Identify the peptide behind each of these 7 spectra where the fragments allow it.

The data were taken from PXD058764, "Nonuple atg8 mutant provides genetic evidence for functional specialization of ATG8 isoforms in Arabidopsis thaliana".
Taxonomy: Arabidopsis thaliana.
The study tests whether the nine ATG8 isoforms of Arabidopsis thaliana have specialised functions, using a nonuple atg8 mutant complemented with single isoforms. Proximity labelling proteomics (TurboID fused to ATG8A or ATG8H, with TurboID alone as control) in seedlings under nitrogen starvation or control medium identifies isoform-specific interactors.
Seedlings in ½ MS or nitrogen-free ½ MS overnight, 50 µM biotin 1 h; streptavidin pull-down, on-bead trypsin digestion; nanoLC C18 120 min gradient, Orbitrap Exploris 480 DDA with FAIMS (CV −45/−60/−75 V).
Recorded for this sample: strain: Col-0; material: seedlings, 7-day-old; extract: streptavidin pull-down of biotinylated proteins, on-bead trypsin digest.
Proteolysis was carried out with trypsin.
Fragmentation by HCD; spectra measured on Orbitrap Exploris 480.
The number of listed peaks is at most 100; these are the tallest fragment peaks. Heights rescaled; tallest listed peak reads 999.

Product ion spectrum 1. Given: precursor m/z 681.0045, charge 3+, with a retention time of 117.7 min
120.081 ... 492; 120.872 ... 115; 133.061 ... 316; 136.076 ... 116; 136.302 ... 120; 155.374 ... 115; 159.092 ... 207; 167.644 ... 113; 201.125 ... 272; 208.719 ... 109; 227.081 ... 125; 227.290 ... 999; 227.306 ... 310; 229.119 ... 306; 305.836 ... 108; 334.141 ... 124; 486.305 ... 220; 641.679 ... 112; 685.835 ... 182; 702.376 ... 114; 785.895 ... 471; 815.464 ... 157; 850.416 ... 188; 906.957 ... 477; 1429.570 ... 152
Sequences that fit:
* VEIESLFDGVDLSEPLTR with a sodium ion in place of a proton (+21.982 Da); the site is not settled (confidence 0.40)
Peak assignments: 120.081 -> imm. F, 201.125 -> a2, 229.119 -> b2, 486.305 -> y4, 685.835 -> y12^2, 702.376 -> y6, 785.895 -> y14^2, 815.464 -> y7, 850.416 -> y15^2, 906.957 -> y16^2

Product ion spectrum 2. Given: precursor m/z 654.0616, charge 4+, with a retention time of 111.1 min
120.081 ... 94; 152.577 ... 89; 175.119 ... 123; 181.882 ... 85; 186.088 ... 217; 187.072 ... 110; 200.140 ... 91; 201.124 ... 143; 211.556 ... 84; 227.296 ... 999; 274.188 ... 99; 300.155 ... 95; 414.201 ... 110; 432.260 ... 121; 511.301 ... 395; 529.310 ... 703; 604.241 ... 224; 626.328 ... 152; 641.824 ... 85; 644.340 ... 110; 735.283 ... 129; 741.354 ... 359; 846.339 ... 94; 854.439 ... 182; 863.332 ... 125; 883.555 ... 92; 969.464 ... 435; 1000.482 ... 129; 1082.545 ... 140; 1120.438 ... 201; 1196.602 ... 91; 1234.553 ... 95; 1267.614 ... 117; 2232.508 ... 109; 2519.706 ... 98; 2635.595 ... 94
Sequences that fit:
* MSEGQAMQAGELIANLDLDD(-h2o)PSAVR (confidence 0.55)
* MSEGQAMQAGELIANLDLD(-h2o)DPSAVR (confidence 0.25)
* MSEGQAMQAGELIANLDLDDPS(-h2o)AVR (confidence 0.05)
Same sequence; the site is what is uncertain.
Peak assignments, taking the likeliest candidate: 175.119 -> y1, 186.088 -> int. GQ, 187.072 -> int. EG, 274.188 -> y2, 300.155 -> int. GEL, 414.201 -> int. ANLD, 432.260 -> y4, 511.301 -> y5-H2O, 529.310 -> y5, 604.241 -> b6, 626.328 -> y6, 735.283 -> b7, 741.354 -> y7, 854.439 -> y8, 863.332 -> b8, 969.464 -> y9, 1082.545 -> y10, 1120.438 -> b11, 1196.602 -> y11

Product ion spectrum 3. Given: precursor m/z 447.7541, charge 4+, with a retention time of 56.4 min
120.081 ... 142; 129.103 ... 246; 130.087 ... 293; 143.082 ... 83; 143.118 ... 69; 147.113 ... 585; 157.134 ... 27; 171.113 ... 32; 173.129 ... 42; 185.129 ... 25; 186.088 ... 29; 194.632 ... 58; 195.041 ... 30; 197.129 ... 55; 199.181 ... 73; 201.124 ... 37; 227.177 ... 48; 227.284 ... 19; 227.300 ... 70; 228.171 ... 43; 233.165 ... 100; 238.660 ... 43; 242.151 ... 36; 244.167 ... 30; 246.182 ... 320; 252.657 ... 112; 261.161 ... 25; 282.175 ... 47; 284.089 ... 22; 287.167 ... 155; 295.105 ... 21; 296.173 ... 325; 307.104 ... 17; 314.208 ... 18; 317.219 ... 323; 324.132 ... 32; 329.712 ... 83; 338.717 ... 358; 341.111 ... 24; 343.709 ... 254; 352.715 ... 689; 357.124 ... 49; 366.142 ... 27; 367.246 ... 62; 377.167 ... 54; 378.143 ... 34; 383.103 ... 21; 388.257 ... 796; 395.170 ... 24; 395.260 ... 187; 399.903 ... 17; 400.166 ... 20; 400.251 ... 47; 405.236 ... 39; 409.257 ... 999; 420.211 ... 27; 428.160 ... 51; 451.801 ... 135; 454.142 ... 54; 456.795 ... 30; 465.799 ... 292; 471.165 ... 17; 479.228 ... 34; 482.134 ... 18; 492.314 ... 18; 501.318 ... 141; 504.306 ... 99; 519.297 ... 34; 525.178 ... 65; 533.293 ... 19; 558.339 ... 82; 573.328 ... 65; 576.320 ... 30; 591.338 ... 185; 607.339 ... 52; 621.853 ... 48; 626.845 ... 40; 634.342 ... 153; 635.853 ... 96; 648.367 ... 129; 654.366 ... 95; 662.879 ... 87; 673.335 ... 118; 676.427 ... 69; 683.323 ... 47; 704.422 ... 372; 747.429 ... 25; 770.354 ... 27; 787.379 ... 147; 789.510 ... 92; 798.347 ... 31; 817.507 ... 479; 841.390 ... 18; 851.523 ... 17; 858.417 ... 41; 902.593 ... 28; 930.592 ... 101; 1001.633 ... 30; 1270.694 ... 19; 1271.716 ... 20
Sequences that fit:
* RPIHSILIANN(-nh3)GMAAVK (confidence 0.85)
Peak assignments: 129.103 -> y1-H2O, 130.087 -> y1-NH3, 143.082 -> int. AA, 143.118 -> int. AV-CO, 147.113 -> y1, 157.134 -> int. IA-CO, 171.113 -> int. AV, 173.129 -> int. SI-CO, 185.129 -> int. IA, 186.088 -> int. AN, 194.632 -> y4^2, 199.181 -> int. IL-CO, 201.124 -> int. SI, 227.177 -> int. IL, 228.171 -> y2-H2O, 242.151 -> int. AAV, 246.182 -> y2, 252.657 -> b4^2, 287.167 -> b5-H2O^2, 296.173 -> b5^2, 314.208 -> int. SIL, 317.219 -> y3, 343.709 -> b6-H2O^2, 352.715 -> b6^2, 357.124 -> int. N(-nh3)GMA, 367.246 -> b3, 388.257 -> y4, 400.251 -> b7-H2O^2, 409.257 -> b7^2, 456.795 -> b8-H2O^2, 465.799 -> b8^2, 492.314 -> b9-H2O^2, 501.318 -> b9^2, 504.306 -> b4, 519.297 -> y5, 558.339 -> b10^2, 573.328 -> b5-H2O, 576.320 -> y6, 591.338 -> b5, 626.845 -> b12-NH3^2, 634.342 -> y13-NH3^2, 673.335 -> y7, 676.427 -> a6, 704.422 -> b6, 770.354 -> y8-NH3, 787.379 -> y8, 789.510 -> a7, 817.507 -> b7, 841.390 -> y9-NH3, 858.417 -> y9, 902.593 -> a8, 930.592 -> b8, 1001.633 -> b9

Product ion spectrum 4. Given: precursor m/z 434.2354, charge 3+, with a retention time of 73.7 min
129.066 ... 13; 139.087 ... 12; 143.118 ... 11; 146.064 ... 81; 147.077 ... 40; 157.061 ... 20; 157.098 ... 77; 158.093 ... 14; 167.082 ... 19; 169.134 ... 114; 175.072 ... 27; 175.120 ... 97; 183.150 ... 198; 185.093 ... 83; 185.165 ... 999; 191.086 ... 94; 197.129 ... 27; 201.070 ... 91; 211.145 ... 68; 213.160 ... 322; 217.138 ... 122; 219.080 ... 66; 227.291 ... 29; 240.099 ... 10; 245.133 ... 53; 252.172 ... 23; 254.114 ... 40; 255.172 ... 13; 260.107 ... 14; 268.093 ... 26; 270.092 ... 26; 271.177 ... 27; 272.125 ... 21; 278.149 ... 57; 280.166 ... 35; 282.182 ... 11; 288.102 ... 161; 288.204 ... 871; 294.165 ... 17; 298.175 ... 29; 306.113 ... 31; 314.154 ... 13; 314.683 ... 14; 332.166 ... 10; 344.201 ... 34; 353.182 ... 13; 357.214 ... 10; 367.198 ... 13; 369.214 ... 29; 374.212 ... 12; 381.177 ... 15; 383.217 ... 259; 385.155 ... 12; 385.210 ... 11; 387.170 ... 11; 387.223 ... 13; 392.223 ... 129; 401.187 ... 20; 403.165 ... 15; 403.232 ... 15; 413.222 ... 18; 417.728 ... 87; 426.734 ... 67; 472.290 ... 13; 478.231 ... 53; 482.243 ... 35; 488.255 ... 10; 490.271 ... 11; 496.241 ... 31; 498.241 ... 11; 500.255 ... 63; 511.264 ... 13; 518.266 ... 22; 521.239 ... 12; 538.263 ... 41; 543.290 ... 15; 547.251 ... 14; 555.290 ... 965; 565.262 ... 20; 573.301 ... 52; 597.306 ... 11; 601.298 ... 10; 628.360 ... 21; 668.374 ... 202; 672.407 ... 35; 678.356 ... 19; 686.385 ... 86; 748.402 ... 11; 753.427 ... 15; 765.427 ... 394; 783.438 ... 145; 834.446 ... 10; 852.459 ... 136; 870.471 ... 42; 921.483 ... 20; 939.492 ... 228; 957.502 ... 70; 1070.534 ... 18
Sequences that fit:
* VIMSSPLST(-h2o)DLR (confidence 0.50)
* VIMSSPLS(-h2o)TDLR (confidence 0.35)
Same sequence; the site is what is uncertain.
Peak assignments, taking the likeliest candidate: 147.077 -> int. SS-CO, 157.061 -> int. SS-H2O, 157.098 -> int. SP-CO, 158.093 -> y1-NH3, 167.082 -> int. SP-H2O, 175.072 -> int. SS, 175.120 -> y1, 183.150 -> int. PL-CO, 185.093 -> int. SP, 185.165 -> a2, 191.086 -> int. MS-CO, 201.070 -> int. MS-H2O, 211.145 -> int. PL, 213.160 -> b2, 217.138 -> int. IM-CO, 219.080 -> int. MS, 245.133 -> int. IM, 254.114 -> int. SSP-H2O, 271.177 -> y2-NH3, 272.125 -> int. SSP, 278.149 -> y5-H2O^2, 280.166 -> int. SPL-H2O, 288.102 -> int. MSS-H2O, 288.204 -> y2, 298.175 -> int. SPL, 306.113 -> int. MSS, 314.154 -> int. IMS-H2O, 332.166 -> int. IMS, 344.201 -> b3, 383.217 -> y7-H2O^2, 385.210 -> int. SSPL, 392.223 -> y7^2, 403.165 -> int. MSSP, 403.232 -> y3, 413.222 -> b4-H2O, 426.734 -> y8-H2O^2, 490.271 -> a5, 496.241 -> int. PLST(-h2o)D, 500.255 -> b5-H2O, 518.266 -> b5, 555.290 -> y5-H2O, 573.301 -> y5, 597.306 -> b6-H2O, 668.374 -> y6-H2O, 686.385 -> y6, 765.427 -> y7-H2O, 783.438 -> y7, 852.459 -> y8-H2O, 870.471 -> y8, 939.492 -> y9-H2O, 957.502 -> y9, 1070.534 -> y10-H2O

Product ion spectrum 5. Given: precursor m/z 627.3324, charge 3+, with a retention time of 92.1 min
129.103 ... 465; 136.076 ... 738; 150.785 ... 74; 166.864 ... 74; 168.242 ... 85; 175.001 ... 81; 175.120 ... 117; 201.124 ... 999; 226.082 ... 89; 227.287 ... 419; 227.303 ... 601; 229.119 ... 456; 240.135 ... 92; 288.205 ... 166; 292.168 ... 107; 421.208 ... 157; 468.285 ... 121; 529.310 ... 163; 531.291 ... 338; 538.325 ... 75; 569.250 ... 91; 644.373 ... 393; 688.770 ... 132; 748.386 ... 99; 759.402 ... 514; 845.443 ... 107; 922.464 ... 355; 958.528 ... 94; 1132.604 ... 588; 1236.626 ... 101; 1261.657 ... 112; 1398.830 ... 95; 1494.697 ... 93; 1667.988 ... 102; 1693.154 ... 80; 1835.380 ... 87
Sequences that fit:
* N(deam)LVYKEPLYDINELR (confidence 0.95)
Peak assignments: 136.076 -> imm. Y, 175.120 -> y1, 201.124 -> a2, 229.119 -> b2, 288.205 -> y2, 292.168 -> int. YK, 421.208 -> int. YKE, 468.285 -> int. KEPL, 531.291 -> y4, 644.373 -> y5, 748.386 -> b6, 759.402 -> y6, 845.443 -> b7, 922.464 -> y7, 958.528 -> b8, 1132.604 -> y9, 1236.626 -> b10, 1261.657 -> y10

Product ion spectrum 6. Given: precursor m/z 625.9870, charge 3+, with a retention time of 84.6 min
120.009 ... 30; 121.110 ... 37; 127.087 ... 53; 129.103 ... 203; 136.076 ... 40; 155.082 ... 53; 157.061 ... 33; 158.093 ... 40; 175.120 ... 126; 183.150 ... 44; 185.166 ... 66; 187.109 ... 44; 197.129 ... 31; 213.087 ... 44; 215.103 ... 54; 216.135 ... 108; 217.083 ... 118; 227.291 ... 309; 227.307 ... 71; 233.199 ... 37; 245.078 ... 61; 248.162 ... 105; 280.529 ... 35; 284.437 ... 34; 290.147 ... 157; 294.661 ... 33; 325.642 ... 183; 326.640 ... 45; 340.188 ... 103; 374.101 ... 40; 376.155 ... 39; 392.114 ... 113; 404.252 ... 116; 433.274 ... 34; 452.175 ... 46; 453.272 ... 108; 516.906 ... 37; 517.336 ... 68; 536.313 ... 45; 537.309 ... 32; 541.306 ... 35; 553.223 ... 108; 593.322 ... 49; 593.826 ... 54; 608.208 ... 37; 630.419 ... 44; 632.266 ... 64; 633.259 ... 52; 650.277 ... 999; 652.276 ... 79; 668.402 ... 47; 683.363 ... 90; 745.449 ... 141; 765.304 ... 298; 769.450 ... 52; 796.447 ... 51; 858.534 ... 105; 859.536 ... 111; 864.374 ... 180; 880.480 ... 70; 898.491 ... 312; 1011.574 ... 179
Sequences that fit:
* SKPLELTEIVDPTQC(mmts)R as its M+1 isotope (confidence 0.99)
Peak assignments: 158.093 -> y1-NH3, 175.120 -> y1, 187.109 -> int. VD-CO, 213.087 -> int. DP, 215.103 -> int. VD, 216.135 -> b2, 325.642 -> y5^2, 340.188 -> int. PLE, 452.175 -> y3, 453.272 -> int. PLEL, 537.309 -> b5-H2O, 553.223 -> y4, 632.266 -> y5-H2O, 650.277 -> y5, 668.402 -> b6, 683.363 -> int. PLELTE, 765.304 -> y6, 769.450 -> b7, 864.374 -> y7, 880.480 -> b8-H2O, 898.491 -> b8, 1011.574 -> b9

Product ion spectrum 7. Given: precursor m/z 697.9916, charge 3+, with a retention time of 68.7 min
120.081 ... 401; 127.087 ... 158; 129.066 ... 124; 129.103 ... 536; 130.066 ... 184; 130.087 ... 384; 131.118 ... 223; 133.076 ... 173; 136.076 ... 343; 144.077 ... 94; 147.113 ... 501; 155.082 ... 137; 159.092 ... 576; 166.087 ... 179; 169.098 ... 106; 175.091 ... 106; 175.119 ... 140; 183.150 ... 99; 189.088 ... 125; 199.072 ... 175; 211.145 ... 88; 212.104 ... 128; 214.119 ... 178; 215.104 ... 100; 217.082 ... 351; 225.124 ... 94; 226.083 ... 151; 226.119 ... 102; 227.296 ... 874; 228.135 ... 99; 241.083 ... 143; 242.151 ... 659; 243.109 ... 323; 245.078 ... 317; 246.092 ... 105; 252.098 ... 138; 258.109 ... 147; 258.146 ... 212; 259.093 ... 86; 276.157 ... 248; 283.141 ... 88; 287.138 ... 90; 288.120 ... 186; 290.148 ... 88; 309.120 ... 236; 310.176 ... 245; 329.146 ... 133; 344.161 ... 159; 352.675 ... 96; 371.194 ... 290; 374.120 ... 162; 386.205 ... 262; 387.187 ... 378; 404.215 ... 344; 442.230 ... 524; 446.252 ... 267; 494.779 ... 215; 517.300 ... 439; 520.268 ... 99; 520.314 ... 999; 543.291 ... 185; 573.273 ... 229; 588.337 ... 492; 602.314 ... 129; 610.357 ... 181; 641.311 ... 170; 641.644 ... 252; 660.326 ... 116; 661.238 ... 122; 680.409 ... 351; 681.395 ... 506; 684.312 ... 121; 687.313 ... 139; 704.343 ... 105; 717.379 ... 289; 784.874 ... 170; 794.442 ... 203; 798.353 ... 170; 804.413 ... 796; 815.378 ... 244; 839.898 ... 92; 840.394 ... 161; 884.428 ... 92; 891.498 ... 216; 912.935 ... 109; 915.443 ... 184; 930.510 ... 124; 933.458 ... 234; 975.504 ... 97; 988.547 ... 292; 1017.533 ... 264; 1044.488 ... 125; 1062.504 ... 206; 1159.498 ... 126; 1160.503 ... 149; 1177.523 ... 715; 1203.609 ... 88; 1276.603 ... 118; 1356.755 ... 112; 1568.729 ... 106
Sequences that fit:
* LQEAMNQVDEESEALQEK as its M+1 isotope (confidence 0.99)
Peak assignments: 129.103 -> y1-H2O, 130.087 -> y1-NH3, 147.113 -> y1, 225.124 -> b2-NH3, 242.151 -> b2, 258.146 -> y2-H2O, 276.157 -> y2, 288.120 -> int. SEA, 329.146 -> int. QEA, 371.194 -> b3, 374.120 -> int. DEE, 386.205 -> y3-H2O, 387.187 -> y3-NH3, 404.215 -> y3, 442.230 -> b4, 517.300 -> y4, 573.273 -> b5, 588.337 -> y5, 687.313 -> b6, 717.379 -> y6, 798.353 -> b7-NH3, 804.413 -> y7, 815.378 -> b7, 915.443 -> y8-H2O, 933.458 -> y8, 1044.488 -> y9-H2O, 1062.504 -> y9, 1160.503 -> y10-NH3, 1177.523 -> y10, 1276.603 -> y11